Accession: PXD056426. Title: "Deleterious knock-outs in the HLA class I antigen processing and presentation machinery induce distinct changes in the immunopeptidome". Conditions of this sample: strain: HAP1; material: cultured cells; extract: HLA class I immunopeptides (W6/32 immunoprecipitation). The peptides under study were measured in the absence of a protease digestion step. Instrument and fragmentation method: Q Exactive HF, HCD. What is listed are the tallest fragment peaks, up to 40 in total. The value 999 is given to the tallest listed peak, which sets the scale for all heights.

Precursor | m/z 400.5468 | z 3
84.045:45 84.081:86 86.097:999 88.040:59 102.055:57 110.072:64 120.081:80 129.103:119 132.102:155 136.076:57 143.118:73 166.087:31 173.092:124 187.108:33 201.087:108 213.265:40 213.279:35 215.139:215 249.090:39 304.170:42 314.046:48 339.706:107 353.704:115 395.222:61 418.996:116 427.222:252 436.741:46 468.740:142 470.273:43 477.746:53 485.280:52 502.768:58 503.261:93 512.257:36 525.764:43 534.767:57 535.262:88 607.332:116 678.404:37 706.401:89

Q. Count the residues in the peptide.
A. Residue count: 10.

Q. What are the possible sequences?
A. AELRHVM[Oxidation]TNL (almost certain)

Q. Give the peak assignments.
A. {"132.102": "y1", "201.087": "b2", "470.273": "b4", "607.332": "b5", "304.170": "b5(2+)", "706.401": "b6", "353.704": "b6(2+)", "427.222": "b7(2+)", "477.746": "b8(2+)", "534.767": "b9(2+)", "468.740": "b8-H2O(2+)", "525.764": "b9-H2O(2+)", "173.092": "a2", "678.404": "a6", "249.090": "internal M[Oxidation]T", "84.045": "E-H2O immonium", "86.097": "L/I immonium", "102.055": "E immonium", "110.072": "H immonium"}

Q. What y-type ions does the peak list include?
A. y1.

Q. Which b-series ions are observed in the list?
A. b2, b4, b5, b6, b7, b8 and b9.

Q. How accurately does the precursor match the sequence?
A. Compared with the calculated m/z (400.5449), the error amounts to +4.8 ppm.

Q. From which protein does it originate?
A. Calmodulin-1 (CALM1, P0DP23), residues 104 to 113.